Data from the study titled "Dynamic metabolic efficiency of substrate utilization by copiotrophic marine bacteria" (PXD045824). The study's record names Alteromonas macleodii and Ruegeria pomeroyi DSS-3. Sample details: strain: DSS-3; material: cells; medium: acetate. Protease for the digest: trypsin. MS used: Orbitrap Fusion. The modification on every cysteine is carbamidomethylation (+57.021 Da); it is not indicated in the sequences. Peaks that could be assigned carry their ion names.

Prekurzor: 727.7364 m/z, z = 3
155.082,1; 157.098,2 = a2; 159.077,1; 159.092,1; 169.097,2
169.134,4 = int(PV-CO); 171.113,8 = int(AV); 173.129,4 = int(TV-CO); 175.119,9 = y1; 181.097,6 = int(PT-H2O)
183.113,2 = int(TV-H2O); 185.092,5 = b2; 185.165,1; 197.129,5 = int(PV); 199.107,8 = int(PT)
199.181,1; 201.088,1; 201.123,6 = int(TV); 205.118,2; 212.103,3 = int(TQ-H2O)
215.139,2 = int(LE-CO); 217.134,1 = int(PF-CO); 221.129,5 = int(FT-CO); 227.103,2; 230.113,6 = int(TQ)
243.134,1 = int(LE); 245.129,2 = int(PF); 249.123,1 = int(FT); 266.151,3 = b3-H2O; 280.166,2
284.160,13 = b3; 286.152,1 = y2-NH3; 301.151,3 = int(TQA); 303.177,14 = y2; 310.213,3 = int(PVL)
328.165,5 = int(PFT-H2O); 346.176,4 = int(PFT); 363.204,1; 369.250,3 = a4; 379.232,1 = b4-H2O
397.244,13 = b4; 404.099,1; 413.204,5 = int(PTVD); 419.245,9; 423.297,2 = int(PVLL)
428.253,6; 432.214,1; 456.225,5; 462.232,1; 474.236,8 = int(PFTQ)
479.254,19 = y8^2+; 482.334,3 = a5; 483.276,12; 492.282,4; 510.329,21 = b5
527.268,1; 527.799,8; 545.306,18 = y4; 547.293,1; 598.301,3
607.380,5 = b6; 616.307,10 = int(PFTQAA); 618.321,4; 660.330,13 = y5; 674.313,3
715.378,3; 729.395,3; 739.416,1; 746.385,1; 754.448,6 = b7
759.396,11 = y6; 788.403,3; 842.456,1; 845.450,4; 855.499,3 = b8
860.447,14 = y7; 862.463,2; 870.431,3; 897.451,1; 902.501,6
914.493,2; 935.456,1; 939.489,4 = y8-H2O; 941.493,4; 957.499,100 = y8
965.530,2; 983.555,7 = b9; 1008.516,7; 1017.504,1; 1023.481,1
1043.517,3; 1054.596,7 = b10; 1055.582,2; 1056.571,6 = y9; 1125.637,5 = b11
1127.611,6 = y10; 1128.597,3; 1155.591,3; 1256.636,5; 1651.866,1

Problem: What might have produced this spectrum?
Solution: SPVLLPFTQAAVPTVDLEQR
ID confidence: very strong, 99%

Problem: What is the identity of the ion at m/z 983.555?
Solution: Identity of m/z 983.555: b9 - the first 9 residues (SPVLLPFTQ), charge 1+.

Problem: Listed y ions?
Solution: y1, y2, y4, y5, y6, y7, y8, y9 and y10.